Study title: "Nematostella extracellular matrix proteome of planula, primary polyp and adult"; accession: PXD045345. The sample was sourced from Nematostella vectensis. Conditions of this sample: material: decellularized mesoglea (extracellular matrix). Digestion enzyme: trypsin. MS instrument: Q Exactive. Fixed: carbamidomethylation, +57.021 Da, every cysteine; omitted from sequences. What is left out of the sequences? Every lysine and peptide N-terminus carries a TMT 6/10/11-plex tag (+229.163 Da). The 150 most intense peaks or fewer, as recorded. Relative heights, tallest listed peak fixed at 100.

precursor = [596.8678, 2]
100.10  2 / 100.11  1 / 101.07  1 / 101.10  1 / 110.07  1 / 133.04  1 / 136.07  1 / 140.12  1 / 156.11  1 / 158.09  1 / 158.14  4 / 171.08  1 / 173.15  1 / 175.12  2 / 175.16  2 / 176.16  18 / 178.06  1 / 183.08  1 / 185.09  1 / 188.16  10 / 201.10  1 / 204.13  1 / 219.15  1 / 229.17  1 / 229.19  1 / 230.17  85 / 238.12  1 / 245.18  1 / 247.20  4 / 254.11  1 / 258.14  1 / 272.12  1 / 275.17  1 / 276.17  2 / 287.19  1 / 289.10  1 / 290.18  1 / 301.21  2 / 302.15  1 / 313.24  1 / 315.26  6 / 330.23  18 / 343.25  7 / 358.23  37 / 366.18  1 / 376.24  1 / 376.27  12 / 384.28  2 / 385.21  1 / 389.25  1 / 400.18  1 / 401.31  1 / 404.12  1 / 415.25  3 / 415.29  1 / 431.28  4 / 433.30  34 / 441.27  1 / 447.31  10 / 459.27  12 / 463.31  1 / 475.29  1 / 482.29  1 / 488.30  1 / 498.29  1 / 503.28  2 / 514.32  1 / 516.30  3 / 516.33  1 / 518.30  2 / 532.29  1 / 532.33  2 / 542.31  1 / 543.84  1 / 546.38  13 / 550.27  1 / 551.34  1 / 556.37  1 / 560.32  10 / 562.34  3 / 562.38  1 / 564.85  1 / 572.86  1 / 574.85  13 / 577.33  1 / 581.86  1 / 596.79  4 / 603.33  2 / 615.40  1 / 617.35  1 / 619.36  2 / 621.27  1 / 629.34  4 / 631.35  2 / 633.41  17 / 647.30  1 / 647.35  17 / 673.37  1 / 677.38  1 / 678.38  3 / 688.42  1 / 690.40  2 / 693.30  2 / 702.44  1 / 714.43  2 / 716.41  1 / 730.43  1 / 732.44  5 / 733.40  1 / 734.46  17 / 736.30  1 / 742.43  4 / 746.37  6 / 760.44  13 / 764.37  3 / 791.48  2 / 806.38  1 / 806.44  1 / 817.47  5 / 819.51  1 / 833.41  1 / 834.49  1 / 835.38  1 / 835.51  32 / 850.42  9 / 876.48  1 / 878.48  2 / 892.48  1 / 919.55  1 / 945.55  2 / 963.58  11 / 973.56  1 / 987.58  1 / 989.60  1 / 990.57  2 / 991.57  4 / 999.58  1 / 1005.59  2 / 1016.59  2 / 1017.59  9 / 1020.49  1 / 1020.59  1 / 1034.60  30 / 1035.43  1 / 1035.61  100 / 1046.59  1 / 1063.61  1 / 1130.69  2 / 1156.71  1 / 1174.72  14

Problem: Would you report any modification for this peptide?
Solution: Nope.

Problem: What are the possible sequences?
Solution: QTTSIGK (secure)

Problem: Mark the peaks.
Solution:
ion	m/z
tag ion	230.17
b1	358.23
y2	433.30
y6	835.51
a1	330.23
b4	647.35
y4	633.41
y5	734.46
y3	546.38
b5	760.44
y1	376.27
b2	459.27
b3	560.32
a5	732.44
b4-H2O	629.34
b5-H2O	742.43
a2	431.28
a4	619.36
a3	532.33
b3-H2O	542.31
y2-H2O	415.29
b2-H2O	441.27
y4-H2O	615.40
immonium Q	101.07
int(SIG)	258.14

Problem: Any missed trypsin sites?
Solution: No missed cleavages.